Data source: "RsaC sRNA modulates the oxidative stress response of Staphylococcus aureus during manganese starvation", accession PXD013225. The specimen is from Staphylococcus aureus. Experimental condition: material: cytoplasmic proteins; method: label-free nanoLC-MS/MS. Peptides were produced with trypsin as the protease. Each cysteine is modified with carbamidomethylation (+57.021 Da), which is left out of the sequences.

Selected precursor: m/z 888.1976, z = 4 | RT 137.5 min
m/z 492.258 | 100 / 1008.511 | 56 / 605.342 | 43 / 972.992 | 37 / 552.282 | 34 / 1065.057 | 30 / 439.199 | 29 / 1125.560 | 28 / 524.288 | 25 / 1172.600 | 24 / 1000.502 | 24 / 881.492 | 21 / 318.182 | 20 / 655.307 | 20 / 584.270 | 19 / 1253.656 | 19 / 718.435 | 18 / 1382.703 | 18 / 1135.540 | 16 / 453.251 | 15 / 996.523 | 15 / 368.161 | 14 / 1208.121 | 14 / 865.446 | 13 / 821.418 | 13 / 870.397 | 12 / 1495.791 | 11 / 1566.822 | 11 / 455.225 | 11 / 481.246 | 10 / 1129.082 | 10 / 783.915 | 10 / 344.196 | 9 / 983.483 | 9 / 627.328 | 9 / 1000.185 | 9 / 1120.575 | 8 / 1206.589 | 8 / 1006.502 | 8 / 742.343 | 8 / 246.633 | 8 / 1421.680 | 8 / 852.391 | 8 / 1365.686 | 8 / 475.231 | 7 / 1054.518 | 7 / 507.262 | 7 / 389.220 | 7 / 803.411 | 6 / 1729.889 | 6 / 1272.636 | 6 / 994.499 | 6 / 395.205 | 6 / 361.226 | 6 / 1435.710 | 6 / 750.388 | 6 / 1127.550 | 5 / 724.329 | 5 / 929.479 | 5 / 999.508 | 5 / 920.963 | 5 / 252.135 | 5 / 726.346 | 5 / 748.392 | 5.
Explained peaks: 395.205 is y3 +GYR | 492.258 is y4 +P | 246.633 is y4 2+ | 605.342 is y5 +L | 718.435 is y6 +I | 881.492 is y7 +Y | 996.523 is y8 +D | 1125.560 is y9 +E | 1253.656 is y10 +K | 627.328 is y10 2+ | 1382.703 is y11 +E | 1495.791 is y12 +L | 748.392 is y12 2+ | 1566.822 is y13 +A | 783.915 is y13 2+ | 1729.889 is y14 +Y | 865.446 is y14 2+ | 929.479 is y15 2+ +Q | 972.992 is y16 2+ +S | 1008.511 is y17 2+ +A | 1065.057 is y18 2+ +L | 1129.082 is y19 2+ +Q | 1172.600 is y20 2+ +S | 1208.121 is y21 2+ +A | 1272.636 is y22 2+ +E | 318.182 is b3 +LGF | 481.246 is b4 +Y | 552.282 is b5 +A | 750.388 is b7 +PT | 821.418 is b8 +A | 1006.502 is b10 +GQ | 1135.540 is b11 +E | 1206.589 is b12 +A | 1421.680 is b14 +SQ | 475.231 is y4-NH3 | 1365.686 is y11-NH3 | 920.963 is y15-NH3 2+ | 999.508 is y17-H2O 2+ | 1120.575 is y19-NH3 2+ | 803.411 is b8-H2O | 453.251 is a4 | 524.288 is a5 | 368.161 is internal-GFY | 439.199 is internal-GFYA | 455.225 is internal-PTAGQ | 584.270 is internal-PTAGQE
ID: LGFYAPTAGQEASQLASQYALEKEDYILPGYR, confident, 99%
PTMs: none
Molecular formula: C162H241N39O51
Theoretical neutral mass: 3548.7464 Da
Explained intensity: 83%
Bonds covered: 25 of 31
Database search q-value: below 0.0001
Protein match: Pyruvate dehydrogenase E1 component subunit alpha (pdhA, P60089)
Residues: 74-105
Order not fixed by the main ion series: L1-F3, P6-T7, G9-Q10, G30-R32